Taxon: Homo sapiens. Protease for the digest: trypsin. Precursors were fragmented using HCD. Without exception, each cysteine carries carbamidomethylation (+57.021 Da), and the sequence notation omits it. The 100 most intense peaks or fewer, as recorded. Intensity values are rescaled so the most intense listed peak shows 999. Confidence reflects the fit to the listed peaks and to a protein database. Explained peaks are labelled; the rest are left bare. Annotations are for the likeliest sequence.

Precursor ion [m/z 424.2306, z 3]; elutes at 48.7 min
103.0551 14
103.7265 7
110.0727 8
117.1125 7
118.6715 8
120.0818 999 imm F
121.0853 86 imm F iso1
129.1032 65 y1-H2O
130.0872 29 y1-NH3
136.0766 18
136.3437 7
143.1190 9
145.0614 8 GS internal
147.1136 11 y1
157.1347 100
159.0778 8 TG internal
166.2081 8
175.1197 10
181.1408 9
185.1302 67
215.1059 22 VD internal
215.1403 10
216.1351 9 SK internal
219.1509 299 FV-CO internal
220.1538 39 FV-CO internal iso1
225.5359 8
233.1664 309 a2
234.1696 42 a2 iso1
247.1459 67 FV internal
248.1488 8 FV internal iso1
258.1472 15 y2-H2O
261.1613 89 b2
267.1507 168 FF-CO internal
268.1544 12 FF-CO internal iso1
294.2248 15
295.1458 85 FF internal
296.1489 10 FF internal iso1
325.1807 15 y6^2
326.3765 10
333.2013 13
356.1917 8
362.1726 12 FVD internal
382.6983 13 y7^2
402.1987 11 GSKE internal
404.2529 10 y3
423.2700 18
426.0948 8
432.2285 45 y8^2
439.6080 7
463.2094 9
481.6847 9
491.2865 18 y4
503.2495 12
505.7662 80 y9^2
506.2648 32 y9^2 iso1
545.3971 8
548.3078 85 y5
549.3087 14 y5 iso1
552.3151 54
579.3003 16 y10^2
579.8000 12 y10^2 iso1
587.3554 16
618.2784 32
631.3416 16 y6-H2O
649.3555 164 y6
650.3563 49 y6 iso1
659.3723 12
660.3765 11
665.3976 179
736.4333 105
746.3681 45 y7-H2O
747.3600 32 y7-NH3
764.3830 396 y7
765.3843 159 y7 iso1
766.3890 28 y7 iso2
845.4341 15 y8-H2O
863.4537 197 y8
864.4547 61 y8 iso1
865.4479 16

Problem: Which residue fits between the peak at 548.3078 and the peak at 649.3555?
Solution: The gap equals 101.0477 and corresponds to threonine (T), which has a residue mass of 101.0477.

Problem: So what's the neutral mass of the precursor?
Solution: First m/z − 1.00728, then × 3: 1269.670 Da.

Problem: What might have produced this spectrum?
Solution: LFFVDTGSKEK [near certain]